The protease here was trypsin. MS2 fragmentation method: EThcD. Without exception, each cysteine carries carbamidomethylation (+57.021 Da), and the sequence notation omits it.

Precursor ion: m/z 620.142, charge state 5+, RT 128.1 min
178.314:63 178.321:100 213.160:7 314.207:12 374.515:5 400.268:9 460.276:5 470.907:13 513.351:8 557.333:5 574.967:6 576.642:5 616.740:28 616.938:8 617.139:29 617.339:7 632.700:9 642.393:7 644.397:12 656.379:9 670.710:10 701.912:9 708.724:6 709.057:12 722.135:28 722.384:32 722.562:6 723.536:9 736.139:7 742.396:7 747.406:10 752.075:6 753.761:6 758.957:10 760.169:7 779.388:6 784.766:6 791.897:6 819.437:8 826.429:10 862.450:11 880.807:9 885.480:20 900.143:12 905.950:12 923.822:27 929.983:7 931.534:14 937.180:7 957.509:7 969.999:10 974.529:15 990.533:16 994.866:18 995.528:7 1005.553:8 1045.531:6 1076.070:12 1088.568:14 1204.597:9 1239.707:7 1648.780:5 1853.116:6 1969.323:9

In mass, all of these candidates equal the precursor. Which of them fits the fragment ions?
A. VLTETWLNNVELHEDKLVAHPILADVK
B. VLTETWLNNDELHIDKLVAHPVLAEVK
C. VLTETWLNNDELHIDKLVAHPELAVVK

Option C, VLTETWLNNDELHIDKLVAHPELAVVK. Matched b, y, c and z ions: 19 for A, 20 for B and 25 for C.

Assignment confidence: 0.99
Fragment matches: 752.075 -> y20+++, 885.480 -> y23+++, 400.268 -> z4, 513.351 -> z5, 642.393 -> z6, 644.397 -> z12++, 701.912 -> z13++, 1005.553 -> z18++, 670.710 -> z18+++, 708.724 -> z19+++, 213.160 -> b2, 314.207 -> b3, 957.509 -> b8, 460.276 -> c4, 747.406 -> c6, 974.529 -> c8, 1088.568 -> c9, 791.897 -> c13++, 905.950 -> c15++, 969.999 -> c16++, 1076.070 -> c18++, 819.437 -> c21+++, 862.450 -> c22+++, 900.143 -> c23+++, 923.822 -> c24+++, 616.740 -> p-NH3^5, 616.938 -> p-NH3^5 13C, 617.139 -> p-NH3^5 13C2, 617.339 -> p-NH3^5 13C3, 709.057 -> z19+++ 13C